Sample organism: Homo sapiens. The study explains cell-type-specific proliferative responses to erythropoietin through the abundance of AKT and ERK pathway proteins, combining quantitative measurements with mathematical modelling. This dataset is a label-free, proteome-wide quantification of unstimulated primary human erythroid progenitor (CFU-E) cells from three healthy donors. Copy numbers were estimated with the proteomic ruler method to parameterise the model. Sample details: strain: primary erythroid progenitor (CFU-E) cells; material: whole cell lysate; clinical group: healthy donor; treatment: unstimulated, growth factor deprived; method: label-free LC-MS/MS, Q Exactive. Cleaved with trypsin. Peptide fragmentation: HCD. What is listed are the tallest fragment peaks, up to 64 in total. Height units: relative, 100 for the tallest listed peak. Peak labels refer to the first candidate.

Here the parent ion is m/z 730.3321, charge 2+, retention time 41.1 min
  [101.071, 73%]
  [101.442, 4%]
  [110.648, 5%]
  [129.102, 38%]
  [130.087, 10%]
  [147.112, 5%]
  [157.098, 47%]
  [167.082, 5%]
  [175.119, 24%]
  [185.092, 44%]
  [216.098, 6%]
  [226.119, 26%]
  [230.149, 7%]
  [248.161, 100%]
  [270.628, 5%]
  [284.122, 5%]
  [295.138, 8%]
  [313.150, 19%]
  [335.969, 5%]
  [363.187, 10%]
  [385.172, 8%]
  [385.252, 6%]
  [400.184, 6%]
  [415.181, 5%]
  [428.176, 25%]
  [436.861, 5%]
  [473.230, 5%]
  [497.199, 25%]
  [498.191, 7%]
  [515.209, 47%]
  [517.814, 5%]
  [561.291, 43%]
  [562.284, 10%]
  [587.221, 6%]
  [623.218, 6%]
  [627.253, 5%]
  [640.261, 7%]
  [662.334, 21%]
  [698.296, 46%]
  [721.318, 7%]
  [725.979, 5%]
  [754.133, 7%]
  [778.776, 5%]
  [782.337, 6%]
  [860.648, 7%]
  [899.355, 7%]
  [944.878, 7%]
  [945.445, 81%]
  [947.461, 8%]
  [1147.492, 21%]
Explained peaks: y1 +K at 147.112 | y2 +T at 248.161 | y3 +N(deam) at 363.187 | y5 +PT at 561.291 | y6 +T at 662.334 | y9 +PAD at 945.445 | y9^2 at 473.230 | b2 +SP at 185.092 | b3 +Q at 313.150 | b4 +S at 400.184 | b5 +D at 515.209 | y1-H2O at 129.102 | y1-NH3 at 130.087 | y2-H2O at 230.149 | b2-H2O at 167.082 | b3-H2O at 295.138 | b5-H2O at 497.199 | a2 at 157.098 | prec-H2O^2 at 721.318 | int(QS) at 216.098 | int(PQ) at 226.119 | int(DPA) at 284.122 | int(PADT) at 385.172 | int(DTPT) at 415.181 | int(PQSD) at 428.176 | immonium Q at 101.071
Leading candidate: SPQSDPADTPTN(deam)TK - 99%
Chemical formula: C59H94N16O27; Monoisotopic mass: 1458.6474 Da; From protein: Proliferation marker protein Ki-67 (MKI67, P46013); Protein's organism: Homo sapiens; Measured neutral mass: 1458.650 Da